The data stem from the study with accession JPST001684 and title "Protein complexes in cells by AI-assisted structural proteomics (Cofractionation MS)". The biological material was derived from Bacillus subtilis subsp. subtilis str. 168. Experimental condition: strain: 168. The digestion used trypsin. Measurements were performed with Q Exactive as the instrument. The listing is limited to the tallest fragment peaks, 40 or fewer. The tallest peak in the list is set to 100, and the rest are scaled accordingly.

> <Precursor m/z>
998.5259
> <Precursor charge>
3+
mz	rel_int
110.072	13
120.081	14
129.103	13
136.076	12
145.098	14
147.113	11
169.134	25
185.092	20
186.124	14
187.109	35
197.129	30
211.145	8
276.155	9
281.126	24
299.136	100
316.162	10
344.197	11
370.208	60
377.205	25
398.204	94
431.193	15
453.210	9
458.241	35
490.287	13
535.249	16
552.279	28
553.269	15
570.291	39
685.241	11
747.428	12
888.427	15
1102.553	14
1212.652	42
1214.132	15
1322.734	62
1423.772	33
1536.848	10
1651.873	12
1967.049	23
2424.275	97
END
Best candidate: TAPSNVPVFNPAFDITPHDLISGIITEK - very likely, 90%
Mods: none
Molecular formula: C137H213N33O42
Theoretical neutral mass: 2992.5546 Da
Mass error: +0.4 ppm
Bond coverage: 11 of 27
Species: Bacillus subtilis
Observed mass: 2992.556 Da
Fragment matches:
110.072 → immonium H
120.081 → immonium F
129.103 → y1-H2O
145.098 → a2
147.113 → y1
169.134 → internal VP-CO
185.092 → internal PS
197.129 → internal VP
276.155 → y2
281.126 → internal PSN-H2O
299.136 → internal PSN
344.197 → internal PVF
377.205 → y3
398.204 → internal PSNV
431.193 → internal PAFD
453.210 → b5-H2O
458.241 → internal PVFN
490.287 → y4
552.279 → b6-H2O
553.269 → b6-NH3
570.291 → b6
747.428 → y7
1212.652 → y22++
1322.734 → y12
1423.772 → y13
1536.848 → y14
1651.873 → y15
1967.049 → y18
2424.275 → y22